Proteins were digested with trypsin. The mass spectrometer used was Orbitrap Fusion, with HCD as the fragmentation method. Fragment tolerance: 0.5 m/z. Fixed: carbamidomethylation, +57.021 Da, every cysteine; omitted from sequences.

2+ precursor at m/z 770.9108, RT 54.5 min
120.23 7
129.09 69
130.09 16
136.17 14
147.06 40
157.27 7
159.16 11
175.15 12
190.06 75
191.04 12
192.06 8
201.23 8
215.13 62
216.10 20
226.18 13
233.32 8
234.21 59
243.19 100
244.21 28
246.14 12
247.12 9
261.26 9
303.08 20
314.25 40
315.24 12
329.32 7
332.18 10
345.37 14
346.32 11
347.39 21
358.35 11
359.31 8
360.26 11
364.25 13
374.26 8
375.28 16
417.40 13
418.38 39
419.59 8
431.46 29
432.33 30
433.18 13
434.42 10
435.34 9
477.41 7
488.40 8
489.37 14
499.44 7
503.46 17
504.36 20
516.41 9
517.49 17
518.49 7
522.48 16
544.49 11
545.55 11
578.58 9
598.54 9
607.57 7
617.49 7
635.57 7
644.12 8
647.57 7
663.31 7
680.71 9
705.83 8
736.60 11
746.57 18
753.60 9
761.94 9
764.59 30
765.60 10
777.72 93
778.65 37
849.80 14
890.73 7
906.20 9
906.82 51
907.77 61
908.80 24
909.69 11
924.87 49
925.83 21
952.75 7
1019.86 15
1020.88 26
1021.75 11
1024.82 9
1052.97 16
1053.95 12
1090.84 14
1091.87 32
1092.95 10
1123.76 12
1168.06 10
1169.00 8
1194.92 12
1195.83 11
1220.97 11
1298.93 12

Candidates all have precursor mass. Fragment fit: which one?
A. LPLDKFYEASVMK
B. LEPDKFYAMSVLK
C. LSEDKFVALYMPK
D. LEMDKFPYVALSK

Chosen: D (LEMDKFPYVALSK). The b and y ion matches total 3 for A, 4 for B, 6 for C and 20 for D.

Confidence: 0.99
Peaks accounted for: 243.19 [b2+], 777.72 [y7+], 129.09 [y1-H2O+], 215.13 [a2+], 234.21 [y2+], 924.87 [y8+], 147.06 [y1+], 418.38 [y4+], 778.65 [y7+ M+1], 764.59 [b6+], 925.83 [y8+ M+1], 347.39 [y3+], 746.57 [b6-H2O+], 517.49 [y5+], 489.37 [b4+], 136.17 [imm. Y], 1298.93 [y11+], 1123.76 [b9+], 765.60 [b6+ M+1], 680.71 [y6+], 761.94 [parent-H2O++], 374.26 [b3+], 617.49 [b5+], 518.49 [y5+ M+1], 329.32 [y3-H2O+], 120.23 [imm. F], 499.44 [y5-H2O+]